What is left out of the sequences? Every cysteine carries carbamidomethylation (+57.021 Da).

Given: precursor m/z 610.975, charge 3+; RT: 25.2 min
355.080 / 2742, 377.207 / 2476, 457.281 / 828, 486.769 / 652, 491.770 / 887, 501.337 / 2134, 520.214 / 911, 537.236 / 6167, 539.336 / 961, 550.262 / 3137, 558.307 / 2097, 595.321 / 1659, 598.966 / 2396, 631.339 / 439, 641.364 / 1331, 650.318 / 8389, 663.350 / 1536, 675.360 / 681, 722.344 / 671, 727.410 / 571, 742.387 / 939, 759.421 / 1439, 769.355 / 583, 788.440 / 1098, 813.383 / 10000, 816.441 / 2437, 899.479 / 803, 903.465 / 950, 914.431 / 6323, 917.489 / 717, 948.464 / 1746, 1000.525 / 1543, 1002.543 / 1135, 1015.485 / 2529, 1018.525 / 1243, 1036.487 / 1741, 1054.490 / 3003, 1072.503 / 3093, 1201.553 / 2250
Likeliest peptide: KLGQGQFGTTYLCTEK, probability 90%
Modifications: only the fixed ones
Formula: C80H127N21O26S
Monoisotopic mass: 1829.8982 Da
Bonds covered: 7 of 15
Measured neutral mass: 1829.903 Da
Explained peaks:
y3: 377.207
y4: 537.236
y5: 650.318
y6: 813.383
y7: 914.431
y8: 1015.485
y9: 1072.503
b7: 759.421
b8: 816.441
b9: 917.489
b10: 1018.525
y4-NH3: 520.214
y9-H2O: 1054.490
y10-H2O: 1201.553
b6-NH3: 595.321
b7-NH3: 742.387
b9-H2O: 899.479
b10-H2O: 1000.525
a8: 788.440

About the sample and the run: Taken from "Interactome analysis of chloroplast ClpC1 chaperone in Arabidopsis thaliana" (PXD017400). This one is from Arabidopsis thaliana. Experimental condition: material: rosette leaf, StrepTactin affinity eluate. The proteins had been digested by trypsin. Spectra from Q Exactive.